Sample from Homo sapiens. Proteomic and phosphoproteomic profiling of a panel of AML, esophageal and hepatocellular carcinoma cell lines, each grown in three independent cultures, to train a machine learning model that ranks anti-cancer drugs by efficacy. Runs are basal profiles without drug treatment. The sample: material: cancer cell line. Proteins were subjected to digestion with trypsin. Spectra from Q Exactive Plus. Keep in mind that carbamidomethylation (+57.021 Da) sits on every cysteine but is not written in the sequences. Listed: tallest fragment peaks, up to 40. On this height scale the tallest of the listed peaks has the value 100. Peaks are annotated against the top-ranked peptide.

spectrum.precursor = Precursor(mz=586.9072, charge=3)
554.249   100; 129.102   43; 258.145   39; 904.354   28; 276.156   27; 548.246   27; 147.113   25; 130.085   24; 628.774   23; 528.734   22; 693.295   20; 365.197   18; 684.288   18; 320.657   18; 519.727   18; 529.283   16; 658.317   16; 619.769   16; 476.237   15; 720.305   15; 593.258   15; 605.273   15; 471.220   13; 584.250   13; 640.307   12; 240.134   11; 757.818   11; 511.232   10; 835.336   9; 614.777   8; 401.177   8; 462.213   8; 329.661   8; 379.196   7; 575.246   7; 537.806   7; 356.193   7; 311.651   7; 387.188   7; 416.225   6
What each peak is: 147.113 (y1 +K), 276.156 (y2 +E), 476.237 (y4 +AE), 605.273 (y5 +E), 720.305 (y6 +D), 835.336 (y7 +D), 401.177 (b3 +ERD), 658.317 (b5 +KE), 329.661 (b5(2+)), 379.196 (b6(2+) +V), 129.102 (y1-H2O), 130.085 (y1-NH3), 258.145 (y2-H2O), 387.188 (y3-H2O), 904.354 (y8-H3PO4), 640.307 (b5-H2O), 320.657 (b5-H2O(2+)), 471.220 (b8-H3PO4(2+)), 528.734 (b9-H3PO4(2+)), 593.258 (b10-H3PO4(2+)), 628.774 (b11-H3PO4(2+)), 693.295 (b12-H3PO4(2+)), 757.818 (b13-H3PO4(2+)), 554.249 (parent-H3PO4(3+))
Peptide: ERDKEVS(ph)DDEAEEK
Confidence: 99%
Mods: phosphorylation on S7; Molecular formula: C66H108N19O35P; Monoisotopic mass: 1757.6993 Da; Share of listed intensity explained: 72%; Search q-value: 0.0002; Organism: Homo sapiens